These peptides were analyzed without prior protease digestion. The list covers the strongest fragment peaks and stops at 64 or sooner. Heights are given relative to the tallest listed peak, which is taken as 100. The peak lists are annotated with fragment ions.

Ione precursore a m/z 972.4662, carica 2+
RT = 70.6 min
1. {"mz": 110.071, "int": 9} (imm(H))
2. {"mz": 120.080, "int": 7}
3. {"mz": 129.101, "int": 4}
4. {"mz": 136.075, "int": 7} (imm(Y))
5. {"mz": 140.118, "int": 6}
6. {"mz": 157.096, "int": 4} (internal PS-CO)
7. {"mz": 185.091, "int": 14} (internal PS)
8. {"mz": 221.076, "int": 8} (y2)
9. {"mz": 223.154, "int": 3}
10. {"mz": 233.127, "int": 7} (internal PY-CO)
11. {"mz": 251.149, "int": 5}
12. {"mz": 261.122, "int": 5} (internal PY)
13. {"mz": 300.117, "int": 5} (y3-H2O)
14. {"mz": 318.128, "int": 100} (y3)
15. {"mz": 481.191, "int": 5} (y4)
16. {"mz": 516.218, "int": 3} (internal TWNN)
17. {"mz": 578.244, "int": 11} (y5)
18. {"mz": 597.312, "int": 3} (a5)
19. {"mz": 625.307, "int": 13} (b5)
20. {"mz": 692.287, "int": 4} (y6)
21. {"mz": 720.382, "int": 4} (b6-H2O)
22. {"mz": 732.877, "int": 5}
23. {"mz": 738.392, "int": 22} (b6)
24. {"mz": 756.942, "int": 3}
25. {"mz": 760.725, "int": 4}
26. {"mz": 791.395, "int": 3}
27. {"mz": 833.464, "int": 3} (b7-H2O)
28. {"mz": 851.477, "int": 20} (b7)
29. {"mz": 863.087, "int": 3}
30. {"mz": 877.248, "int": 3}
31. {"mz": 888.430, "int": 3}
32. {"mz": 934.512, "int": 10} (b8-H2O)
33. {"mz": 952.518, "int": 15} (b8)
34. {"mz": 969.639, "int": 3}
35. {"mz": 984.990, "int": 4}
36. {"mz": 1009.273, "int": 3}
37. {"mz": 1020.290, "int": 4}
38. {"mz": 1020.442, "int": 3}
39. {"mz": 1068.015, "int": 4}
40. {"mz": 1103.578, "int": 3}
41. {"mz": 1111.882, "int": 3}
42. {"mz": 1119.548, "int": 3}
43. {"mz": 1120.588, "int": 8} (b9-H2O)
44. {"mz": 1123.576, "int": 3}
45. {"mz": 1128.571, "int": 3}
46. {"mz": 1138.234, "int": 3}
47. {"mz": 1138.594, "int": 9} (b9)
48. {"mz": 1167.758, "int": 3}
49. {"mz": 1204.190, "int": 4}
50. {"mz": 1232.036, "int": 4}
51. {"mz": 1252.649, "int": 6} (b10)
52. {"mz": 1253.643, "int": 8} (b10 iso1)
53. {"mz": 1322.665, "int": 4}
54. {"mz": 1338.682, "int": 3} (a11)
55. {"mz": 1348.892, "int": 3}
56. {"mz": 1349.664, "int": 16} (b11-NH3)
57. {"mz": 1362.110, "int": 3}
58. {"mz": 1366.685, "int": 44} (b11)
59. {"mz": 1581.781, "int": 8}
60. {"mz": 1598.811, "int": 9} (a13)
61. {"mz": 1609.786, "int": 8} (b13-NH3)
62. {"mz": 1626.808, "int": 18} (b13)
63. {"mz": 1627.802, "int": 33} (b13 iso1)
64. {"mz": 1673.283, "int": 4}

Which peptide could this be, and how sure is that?
ISHTWLLTWNNPYPSD [near certain]